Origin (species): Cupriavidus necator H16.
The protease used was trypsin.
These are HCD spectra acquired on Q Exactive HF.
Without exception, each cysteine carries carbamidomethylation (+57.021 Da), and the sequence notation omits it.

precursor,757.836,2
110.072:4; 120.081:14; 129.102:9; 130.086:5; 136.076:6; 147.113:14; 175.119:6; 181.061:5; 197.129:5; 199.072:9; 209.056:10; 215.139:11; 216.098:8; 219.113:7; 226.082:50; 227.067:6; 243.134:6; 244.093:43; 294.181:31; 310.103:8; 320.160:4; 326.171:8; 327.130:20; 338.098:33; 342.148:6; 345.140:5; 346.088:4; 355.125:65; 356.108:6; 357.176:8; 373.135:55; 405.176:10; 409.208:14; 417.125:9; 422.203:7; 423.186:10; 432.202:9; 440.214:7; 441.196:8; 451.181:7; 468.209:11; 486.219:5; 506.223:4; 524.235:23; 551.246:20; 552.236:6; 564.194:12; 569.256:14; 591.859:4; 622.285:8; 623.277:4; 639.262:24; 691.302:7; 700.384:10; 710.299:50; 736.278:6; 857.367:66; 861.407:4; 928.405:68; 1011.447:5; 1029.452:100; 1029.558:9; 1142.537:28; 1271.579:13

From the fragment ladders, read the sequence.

Precursor at m/z 757.836 and 2+, hence neutral mass 1513.657 Da.

Reading from the C-terminal end, the y series starts at water plus a proton (19.018):
y1 147.113: +128.095 = K
y2 294.181: +147.068 = F
y3 409.208: +115.027 = D
y4 524.235: +115.027 = D
y5 639.262: +115.027 = D
y6 710.299: +71.037 = A
y7 857.367: +147.068 = F
y8 928.405: +71.038 = A
y9 1029.452: +101.047 = T
y10 1142.537: +113.085 = L/I
y11 1271.579: +129.042 = E
Final y -> MH+: 243.09 = tentatively D + Q, or E + N, or G + W, order unknown

b-ion series, N-terminus onward, starting at 1.007 (a proton):
b2 244.093: +243.086 = tentatively D + Q, or E + N, or G + W, order unknown
b3 373.135: +129.042 = E
b4 486.219: +113.084 = L/I

From these steps alone: [243.086 Da]ELTAFADDDFK. I and L are not distinguished.

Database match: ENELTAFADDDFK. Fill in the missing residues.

Gap 243.086 -> EN (243.086)
Peptide mass: 1513.657 Da (calculated).

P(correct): 99%
What each peak is: y1 at 147.113; y2 at 294.181; y3 at 409.208; y4 at 524.235; y5 at 639.262; y6 at 710.299; y7 at 857.367; y8 at 928.405; y9 at 1029.452; y10 at 1142.537; y11 at 1271.579; b2 at 244.093; b3 at 373.135; b4 at 486.219; y1-H2O at 129.102; y1-NH3 at 130.086; y4-H2O at 506.223; y9-H2O at 1011.447; b2-H2O at 226.082; b2-NH3 at 227.067; b3-H2O at 355.125; b3-NH3 at 356.108; b4-H2O at 468.209; b5-H2O at 569.256; a2 at 216.098; a3 at 345.140; int LT-H2O at 197.129; int LT at 215.139; int AF at 219.113; int EL at 243.134; int TAF at 320.160; int DDD at 346.088; int NEL at 357.176; int AFAD at 405.176; int ADDD at 417.125; Imm-F at 120.081